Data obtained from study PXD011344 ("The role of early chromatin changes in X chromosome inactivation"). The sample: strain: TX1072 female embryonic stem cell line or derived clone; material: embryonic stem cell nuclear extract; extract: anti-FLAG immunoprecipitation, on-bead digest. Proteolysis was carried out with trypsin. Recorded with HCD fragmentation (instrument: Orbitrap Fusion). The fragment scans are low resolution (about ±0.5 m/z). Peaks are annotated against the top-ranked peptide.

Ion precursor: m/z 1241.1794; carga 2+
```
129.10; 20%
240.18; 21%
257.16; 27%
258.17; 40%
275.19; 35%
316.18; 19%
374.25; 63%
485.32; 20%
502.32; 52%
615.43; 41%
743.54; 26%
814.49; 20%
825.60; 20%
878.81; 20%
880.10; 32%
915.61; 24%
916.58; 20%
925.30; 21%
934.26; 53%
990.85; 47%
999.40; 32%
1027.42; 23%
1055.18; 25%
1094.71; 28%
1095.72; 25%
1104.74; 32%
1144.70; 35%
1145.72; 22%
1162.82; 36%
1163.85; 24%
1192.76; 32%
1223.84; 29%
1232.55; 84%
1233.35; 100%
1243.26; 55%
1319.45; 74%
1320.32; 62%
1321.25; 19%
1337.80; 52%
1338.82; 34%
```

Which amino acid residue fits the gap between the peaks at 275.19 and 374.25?
Here the gap is 99.06, a match for valine (V) with its residue mass of 99.07.

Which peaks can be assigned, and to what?
  275.19 y2 +QK
  374.25 y3 +V
  502.32 y4 +Q
  615.43 y5 +L
  743.54 y6 +Q
  814.49 y7 +A
  915.61 y8 +T
  1144.70 y10 +QT
  1027.42 y18(2+)
  316.18 b3 +LMA
  1094.71 b10
  1337.80 b12 +QD
  934.26 b17(2+)
  990.85 b18(2+) +L
  129.10 y1-18
  257.16 y2-18
  258.17 y2-17
  485.32 y4-17
  825.60 b15-18(2+)
  1232.55 prec-18(2+)
  1145.72 y10+i
  1338.82 b12+i

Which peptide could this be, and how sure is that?
LMALGPIRLEQDQTTAQLQVQK (prob. 0.99)

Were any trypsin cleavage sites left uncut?
1 left uncut: after R8.